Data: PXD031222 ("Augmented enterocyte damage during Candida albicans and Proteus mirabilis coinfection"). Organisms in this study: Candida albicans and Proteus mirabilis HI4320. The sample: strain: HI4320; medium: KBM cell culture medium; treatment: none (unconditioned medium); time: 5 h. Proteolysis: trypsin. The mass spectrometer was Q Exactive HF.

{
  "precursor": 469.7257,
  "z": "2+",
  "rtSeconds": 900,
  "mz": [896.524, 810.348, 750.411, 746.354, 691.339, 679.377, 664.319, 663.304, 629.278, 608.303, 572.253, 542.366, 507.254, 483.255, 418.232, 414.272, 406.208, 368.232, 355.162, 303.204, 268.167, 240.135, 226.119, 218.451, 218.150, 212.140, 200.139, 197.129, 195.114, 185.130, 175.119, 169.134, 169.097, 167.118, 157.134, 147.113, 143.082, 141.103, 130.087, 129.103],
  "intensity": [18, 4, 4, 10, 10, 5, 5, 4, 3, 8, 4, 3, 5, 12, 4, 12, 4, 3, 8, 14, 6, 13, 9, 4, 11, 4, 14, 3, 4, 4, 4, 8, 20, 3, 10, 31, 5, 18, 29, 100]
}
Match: KM[+15.9949]NMDGVK (confidence 75%) or KMNM[+15.9949]DGVK (confidence 20%)
The peaks do not settle the modification site.
Protein match: Pyruvate dehydrogenase E1 component (aceE, B4F0Y8)
Protein positions: 413-420
Fragment assignments (top candidate): 129.103 (y1-H2O), 130.087 (y1-NH3), 147.113 (y1), 212.140 (b2-CH4SO), 303.204 (y3), 418.232 (y4), 572.253 (b5-CH4SO), 663.304 (y6), 746.354 (y7-CH4SO), 810.348 (y7)